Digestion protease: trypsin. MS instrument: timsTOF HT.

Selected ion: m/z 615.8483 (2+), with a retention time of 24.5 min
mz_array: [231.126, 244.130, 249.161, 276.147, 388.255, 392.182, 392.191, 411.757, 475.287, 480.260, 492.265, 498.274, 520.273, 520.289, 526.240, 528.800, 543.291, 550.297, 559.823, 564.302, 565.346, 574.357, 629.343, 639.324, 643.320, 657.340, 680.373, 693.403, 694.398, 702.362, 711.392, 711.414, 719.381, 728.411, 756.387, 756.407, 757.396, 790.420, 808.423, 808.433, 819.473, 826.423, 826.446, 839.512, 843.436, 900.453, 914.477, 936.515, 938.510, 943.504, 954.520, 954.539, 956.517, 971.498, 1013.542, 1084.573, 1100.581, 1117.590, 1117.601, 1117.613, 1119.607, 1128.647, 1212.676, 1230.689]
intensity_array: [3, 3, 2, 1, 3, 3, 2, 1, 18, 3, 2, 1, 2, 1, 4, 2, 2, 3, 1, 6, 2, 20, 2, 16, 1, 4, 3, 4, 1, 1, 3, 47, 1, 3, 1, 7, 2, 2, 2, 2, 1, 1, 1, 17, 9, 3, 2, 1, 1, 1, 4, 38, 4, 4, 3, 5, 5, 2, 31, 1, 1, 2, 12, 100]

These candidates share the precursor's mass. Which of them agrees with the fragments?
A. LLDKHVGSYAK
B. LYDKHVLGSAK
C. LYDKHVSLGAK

Best fit: C
Count of matched b and y ions: 3 for A, 12 for B and 15 for C.

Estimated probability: 99%
What each peak is: precursor at 1230.689, y7 at 711.414, y9 at 954.539, y10 at 1117.601, y6 at 574.357, y5 at 475.287, y8 at 839.512, b5-H2O at 639.324, b7 at 843.436, b6 at 756.407, b10 at 1084.573, y10-NH3 at 1100.581, y7-H2O at 693.403, b8 at 956.517, b5 at 657.340, b3 at 392.182, y10-H2O++ at 550.297, y4 at 388.255, internal-DKHV at 480.260, internal-DK at 244.130, b9 at 1013.542, a6 at 728.411, a2 at 249.161, a5 at 629.343, b4 at 520.273, b8-H2O at 938.510, b9-H2O++ at 498.274